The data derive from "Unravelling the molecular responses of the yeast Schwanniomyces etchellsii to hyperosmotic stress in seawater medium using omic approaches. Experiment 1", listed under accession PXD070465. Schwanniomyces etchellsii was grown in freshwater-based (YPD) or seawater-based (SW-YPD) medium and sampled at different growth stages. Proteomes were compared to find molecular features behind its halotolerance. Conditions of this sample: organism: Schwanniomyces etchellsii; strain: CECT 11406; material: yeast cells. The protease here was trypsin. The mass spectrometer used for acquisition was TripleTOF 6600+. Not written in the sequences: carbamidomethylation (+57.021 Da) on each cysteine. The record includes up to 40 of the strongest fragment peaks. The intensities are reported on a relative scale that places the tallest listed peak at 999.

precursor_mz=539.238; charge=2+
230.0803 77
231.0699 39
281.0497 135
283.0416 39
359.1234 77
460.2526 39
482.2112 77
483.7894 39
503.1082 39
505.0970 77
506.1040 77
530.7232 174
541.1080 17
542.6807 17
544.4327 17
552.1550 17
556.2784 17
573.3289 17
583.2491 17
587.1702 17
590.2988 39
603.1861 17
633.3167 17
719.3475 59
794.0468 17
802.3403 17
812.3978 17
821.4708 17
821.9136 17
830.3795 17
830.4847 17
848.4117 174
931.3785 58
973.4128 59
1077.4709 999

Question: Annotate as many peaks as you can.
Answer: 719.35 is y6 | 848.41 is y7 +E | 482.21 is y8++ +D | 230.08 is b2 +ND | 359.12 is b3 +E | 603.19 is b5 +ED | 802.34 is b7 +AK | 931.38 is b8 +E | 830.38 is y7-H2O | 530.72 is parent-NH3++

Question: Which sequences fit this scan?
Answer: NDEEDAKEK
Estimated confidence: 98%
Close rivals: none

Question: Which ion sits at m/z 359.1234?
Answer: m/z 359.1234 corresponds to b3, i.e. the first 3 residues (NDE), charge 1+.

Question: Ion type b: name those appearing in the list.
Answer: b2, b3, b5, b7 and b8.